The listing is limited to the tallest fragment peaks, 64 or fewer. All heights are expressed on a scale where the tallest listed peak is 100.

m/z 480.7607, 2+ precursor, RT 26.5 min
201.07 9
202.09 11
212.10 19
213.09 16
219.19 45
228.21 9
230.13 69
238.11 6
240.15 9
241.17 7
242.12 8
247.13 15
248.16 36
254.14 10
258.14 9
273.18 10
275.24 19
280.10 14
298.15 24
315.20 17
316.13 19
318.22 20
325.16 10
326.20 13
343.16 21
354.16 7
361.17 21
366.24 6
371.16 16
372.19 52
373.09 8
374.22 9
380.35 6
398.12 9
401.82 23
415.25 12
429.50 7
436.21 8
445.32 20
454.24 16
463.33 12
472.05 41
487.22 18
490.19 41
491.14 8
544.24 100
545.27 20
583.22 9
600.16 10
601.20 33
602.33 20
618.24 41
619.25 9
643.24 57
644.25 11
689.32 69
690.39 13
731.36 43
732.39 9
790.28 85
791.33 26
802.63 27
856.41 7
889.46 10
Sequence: AVFVGDGPAK
Est. probability: 0.99
Formula: C44H69N11O13
Theoretical neutral mass: 959.5076 Da
Matched intensity: 38%
Bonds covered: 7 of 9
Source protein: Putative teichuronic acid biosynthesis glycosyltransferase TuaC (tuaC, O32272)
Taxon: Bacillus subtilis
Observed mass: 959.507 Da
Assignments: 544.24: y6, 790.28: y8, 643.24: y7, 372.19: y4, 472.05: precursor-H2O^2, 791.33: y8+i, 298.15: y3-NH3, 545.27: y6+i, 445.32: y9^2, 318.22: b3, 487.22: y5, 315.20: y3, 644.25: y7+i, 889.46: y9, 201.07: y2-NH3, 373.09: y4+i, 354.16: y4-H2O

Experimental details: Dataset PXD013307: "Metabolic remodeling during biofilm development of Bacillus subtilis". The sample was sourced from Bacillus subtilis subsp. subtilis NCIB 3610 = ATCC 6051 = DSM 10. Recorded for this sample: strain: NCIB 3610; material: pellicle biofilm cells; time: 32 h. Peptides were generated by digestion with trypsin. Fragmented using HCD. Fragment masses are of low resolution, good to about 0.5 m/z.